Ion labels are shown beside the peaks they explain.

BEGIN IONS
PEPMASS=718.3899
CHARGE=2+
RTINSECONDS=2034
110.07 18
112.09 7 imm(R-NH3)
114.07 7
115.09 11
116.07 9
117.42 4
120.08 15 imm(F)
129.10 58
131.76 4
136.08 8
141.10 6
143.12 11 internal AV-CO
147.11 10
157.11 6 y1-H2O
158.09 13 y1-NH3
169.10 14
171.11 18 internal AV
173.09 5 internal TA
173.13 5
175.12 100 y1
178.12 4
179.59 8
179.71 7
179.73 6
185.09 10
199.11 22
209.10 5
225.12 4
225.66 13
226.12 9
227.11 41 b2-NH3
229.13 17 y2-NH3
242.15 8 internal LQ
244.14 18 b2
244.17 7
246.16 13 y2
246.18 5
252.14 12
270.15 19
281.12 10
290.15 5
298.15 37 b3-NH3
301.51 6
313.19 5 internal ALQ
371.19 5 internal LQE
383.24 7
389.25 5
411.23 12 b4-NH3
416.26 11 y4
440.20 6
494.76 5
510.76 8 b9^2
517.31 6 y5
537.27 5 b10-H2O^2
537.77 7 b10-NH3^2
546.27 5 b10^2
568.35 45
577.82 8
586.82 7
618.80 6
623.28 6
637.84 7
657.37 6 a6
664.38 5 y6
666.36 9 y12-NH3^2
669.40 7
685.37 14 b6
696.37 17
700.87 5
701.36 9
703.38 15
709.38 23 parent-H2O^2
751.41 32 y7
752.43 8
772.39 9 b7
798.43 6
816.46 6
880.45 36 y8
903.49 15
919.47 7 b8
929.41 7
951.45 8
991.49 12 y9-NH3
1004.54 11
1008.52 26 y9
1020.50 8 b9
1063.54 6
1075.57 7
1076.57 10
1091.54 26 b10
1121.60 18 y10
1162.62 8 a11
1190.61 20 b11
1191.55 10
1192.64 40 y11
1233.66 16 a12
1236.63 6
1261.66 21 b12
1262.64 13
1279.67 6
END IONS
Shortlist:
* SRALQESFTAVAR 0.99
Chemical formula: C61H102N20O20
Matched intensity: 55%
Backbone bonds with an ion: 11 of 12
From protein: Enoyl-CoA hydratase-related protein (OGH68_25760, A0ABY6IED3)
Protein's organism: Streptomyces peucetius
Precursor neutral mass: 1434.765 Da

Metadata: Taxonomy: Streptomyces peucetius subsp. caesius. Protease: trypsin. Measured on Q Exactive HF (HCD).